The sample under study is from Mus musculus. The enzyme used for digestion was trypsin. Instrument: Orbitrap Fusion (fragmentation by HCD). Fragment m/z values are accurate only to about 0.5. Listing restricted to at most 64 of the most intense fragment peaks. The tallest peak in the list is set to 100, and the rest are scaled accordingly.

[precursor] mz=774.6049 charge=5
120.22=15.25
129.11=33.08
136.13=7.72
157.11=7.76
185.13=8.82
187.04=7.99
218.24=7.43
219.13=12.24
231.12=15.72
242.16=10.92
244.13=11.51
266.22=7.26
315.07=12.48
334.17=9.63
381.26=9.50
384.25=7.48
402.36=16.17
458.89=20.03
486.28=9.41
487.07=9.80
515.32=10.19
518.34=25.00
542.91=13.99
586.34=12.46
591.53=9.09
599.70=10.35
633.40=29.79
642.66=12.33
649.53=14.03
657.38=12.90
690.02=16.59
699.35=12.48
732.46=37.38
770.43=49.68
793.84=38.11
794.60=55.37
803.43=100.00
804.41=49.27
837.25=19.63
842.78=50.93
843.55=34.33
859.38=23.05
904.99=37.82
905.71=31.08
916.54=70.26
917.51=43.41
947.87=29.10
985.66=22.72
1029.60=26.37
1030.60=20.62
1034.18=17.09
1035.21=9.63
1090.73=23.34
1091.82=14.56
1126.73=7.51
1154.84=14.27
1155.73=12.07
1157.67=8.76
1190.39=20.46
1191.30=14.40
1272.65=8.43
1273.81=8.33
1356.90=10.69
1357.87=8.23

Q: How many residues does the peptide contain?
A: 34 amino acid residues.

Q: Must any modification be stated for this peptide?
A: No, there is none to report.

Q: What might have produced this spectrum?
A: KHEDFDKAINVQEEKIAALQAFADQLIAVDHYAK
Match confidence: 0.99

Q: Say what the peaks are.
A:
120.22 → imm F
129.11 → y1-H2O
136.13 → imm Y
218.24 → y2
266.22 → b2
381.26 → y3
402.36 → y7++
458.89 → y8++
486.28 → b8++
515.32 → y9++
518.34 → y4
542.91 → b9++
633.40 → y5
649.53 → b11++
657.38 → b5
690.02 → b18+++
732.46 → y6
770.43 → b20+++
793.84 → b21+++
803.43 → y7
804.41 → y7 13C
842.78 → b22+++ or b14++
904.99 → b24+++
916.54 → y8
917.51 → y8 13C
947.87 → b25+++
1029.60 → y9
1030.60 → y9 13C
1034.18 → b18++
1090.73 → b19++
1154.84 → b20++
1157.67 → y10
1190.39 → b21++
1272.65 → y11
1273.81 → y11 13C
1356.90 → b24++

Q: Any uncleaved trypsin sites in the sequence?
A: Yes: after K1, K7 and K15 (3 in all).